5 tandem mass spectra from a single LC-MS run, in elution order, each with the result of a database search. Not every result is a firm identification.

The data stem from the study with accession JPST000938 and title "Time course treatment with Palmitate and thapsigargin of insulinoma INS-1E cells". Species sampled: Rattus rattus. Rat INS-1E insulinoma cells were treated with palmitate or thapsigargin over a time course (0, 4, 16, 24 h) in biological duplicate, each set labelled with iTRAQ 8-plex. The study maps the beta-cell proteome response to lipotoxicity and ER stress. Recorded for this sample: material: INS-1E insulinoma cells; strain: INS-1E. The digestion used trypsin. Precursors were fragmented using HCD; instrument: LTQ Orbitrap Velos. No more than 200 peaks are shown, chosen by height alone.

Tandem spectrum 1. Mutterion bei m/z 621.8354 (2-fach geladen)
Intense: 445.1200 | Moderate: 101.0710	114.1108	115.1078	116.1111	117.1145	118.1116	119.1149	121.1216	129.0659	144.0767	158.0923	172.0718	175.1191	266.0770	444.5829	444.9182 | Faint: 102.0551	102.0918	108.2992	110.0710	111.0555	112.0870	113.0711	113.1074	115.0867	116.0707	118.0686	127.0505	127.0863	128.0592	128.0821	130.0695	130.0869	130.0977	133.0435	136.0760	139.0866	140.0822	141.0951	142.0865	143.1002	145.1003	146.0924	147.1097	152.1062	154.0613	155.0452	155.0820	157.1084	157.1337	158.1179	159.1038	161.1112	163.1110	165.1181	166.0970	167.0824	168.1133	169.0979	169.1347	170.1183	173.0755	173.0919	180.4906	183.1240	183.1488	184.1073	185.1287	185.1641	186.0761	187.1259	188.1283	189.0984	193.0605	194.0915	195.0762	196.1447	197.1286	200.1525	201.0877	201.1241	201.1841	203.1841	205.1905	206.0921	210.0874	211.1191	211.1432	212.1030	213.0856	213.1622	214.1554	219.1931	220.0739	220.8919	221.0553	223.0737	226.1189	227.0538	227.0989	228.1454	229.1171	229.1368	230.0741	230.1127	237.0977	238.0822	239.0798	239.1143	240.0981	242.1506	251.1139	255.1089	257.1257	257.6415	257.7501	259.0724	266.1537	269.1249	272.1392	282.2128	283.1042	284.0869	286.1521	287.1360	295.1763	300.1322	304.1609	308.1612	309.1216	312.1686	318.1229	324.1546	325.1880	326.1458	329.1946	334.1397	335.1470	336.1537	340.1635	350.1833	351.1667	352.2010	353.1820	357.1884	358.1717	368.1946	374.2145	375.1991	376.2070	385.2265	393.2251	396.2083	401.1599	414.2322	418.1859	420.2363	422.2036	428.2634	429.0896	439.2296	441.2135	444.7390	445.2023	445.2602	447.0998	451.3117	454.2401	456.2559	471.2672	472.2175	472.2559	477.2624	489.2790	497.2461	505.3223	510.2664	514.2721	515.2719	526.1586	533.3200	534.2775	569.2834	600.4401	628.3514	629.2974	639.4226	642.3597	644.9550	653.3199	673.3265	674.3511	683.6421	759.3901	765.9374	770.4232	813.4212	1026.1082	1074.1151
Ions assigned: -
What it could be: no peptide assigned

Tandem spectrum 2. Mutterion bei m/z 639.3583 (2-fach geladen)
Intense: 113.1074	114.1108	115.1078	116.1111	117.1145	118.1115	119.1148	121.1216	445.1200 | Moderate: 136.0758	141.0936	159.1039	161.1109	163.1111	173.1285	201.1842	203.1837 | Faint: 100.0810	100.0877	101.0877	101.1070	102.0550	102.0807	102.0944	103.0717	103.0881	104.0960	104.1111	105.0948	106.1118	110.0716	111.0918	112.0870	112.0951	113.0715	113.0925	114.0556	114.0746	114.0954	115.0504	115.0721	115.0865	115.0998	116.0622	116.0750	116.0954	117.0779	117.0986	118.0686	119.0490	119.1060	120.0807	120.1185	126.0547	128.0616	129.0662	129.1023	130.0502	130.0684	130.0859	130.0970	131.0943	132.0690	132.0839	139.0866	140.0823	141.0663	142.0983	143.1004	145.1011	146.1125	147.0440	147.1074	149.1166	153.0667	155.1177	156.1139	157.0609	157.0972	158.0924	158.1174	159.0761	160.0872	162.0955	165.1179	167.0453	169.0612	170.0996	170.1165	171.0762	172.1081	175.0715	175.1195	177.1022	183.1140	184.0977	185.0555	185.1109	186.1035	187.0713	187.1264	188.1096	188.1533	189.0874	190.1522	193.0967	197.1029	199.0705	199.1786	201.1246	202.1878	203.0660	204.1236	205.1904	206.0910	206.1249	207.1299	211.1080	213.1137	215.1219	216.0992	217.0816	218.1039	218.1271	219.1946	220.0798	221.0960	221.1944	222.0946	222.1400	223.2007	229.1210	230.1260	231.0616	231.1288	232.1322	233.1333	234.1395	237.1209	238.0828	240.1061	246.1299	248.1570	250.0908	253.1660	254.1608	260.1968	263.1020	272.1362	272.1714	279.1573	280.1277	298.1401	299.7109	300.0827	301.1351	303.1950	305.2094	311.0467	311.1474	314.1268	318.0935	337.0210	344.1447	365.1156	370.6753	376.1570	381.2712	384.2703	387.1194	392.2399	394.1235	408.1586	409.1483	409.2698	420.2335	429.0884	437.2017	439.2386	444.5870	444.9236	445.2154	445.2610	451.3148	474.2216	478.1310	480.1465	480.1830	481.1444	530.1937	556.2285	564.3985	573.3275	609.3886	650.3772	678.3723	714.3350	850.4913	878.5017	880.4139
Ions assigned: -
What it could be: unassigned

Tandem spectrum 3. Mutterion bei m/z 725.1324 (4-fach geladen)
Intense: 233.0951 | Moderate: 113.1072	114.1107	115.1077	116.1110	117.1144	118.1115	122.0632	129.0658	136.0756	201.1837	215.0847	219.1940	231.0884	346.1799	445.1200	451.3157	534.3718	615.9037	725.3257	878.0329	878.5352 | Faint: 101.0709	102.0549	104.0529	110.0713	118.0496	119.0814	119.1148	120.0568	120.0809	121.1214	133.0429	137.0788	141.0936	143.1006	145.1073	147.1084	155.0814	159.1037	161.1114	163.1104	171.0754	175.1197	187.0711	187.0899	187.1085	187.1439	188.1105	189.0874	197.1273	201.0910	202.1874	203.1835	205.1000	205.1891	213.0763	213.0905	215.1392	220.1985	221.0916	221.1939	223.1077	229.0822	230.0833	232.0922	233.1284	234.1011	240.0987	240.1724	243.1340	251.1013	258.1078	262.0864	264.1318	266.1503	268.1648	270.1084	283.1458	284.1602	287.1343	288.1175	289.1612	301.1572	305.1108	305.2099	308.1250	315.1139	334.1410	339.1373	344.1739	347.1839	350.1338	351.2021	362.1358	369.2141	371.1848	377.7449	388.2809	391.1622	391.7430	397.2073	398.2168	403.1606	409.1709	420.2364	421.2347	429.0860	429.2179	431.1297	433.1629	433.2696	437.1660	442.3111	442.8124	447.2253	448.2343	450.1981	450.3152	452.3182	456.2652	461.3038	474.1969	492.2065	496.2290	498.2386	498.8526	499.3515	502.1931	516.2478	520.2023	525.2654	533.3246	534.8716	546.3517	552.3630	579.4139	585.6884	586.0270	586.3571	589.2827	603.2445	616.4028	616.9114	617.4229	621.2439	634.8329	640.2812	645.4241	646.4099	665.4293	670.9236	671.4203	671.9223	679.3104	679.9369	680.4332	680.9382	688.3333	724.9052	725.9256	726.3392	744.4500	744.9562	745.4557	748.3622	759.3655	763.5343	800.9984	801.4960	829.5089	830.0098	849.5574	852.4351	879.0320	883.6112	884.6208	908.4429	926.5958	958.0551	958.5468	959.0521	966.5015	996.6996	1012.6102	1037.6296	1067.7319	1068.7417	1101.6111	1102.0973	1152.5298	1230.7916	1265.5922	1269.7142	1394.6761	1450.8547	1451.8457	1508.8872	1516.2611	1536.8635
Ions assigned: -
What it could be: none found

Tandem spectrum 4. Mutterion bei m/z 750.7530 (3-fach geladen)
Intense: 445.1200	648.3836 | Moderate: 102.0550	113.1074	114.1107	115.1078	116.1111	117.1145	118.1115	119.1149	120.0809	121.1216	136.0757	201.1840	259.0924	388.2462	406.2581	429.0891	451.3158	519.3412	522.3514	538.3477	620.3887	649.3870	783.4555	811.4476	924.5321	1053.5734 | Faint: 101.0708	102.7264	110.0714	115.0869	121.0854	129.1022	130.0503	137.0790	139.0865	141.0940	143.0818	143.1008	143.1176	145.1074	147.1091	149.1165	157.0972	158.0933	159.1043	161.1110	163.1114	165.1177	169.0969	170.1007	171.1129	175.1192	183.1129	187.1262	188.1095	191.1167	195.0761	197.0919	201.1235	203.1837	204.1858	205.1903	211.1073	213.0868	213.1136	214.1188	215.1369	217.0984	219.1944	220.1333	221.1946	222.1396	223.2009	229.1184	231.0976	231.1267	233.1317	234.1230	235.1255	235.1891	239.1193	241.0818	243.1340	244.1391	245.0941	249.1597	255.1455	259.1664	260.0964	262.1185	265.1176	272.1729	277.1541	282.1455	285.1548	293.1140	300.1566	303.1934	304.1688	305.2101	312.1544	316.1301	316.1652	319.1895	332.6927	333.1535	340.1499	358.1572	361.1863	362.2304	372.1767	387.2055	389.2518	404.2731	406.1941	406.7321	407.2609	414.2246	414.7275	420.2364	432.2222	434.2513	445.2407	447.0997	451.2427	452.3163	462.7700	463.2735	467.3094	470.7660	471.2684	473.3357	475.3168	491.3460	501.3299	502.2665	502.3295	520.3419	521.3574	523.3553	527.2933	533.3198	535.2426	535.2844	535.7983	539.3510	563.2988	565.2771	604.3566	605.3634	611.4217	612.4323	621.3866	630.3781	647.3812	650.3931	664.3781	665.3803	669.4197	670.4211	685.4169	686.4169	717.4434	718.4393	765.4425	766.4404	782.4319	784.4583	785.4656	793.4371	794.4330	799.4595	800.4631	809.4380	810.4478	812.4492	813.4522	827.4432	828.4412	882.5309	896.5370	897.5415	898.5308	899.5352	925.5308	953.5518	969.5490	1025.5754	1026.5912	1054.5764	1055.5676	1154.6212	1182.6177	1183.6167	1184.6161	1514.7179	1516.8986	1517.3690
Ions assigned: -
What it could be: no confident match

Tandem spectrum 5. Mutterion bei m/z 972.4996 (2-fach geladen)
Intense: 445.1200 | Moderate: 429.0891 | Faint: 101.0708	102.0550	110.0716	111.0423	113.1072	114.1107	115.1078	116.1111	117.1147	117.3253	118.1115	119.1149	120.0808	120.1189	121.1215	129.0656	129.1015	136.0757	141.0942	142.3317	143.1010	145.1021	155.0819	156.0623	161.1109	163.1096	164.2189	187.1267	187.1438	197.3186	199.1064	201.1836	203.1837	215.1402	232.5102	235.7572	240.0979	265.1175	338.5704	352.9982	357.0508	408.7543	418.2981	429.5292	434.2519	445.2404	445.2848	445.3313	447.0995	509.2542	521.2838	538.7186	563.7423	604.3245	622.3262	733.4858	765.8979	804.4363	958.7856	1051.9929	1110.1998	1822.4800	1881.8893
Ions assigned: -
What it could be: no peptide assigned